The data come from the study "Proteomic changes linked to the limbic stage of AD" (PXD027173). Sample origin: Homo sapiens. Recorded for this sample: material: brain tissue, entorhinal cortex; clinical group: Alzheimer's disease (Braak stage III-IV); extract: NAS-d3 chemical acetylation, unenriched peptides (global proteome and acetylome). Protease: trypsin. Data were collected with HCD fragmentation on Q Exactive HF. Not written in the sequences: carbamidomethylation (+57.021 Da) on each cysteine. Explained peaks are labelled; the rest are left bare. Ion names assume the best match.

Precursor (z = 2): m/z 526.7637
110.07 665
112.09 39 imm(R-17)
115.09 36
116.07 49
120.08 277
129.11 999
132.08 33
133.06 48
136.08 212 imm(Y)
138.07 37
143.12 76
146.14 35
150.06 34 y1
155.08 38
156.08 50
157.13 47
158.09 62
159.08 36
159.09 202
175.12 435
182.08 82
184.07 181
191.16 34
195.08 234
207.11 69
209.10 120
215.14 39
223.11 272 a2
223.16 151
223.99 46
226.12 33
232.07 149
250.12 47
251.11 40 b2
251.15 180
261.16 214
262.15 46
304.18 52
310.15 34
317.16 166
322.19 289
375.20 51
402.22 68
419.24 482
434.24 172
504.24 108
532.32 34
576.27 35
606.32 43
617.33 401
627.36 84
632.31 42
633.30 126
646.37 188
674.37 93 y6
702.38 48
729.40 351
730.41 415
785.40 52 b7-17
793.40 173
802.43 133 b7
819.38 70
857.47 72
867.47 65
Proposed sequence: SYQLRPGTM (confidence 35%)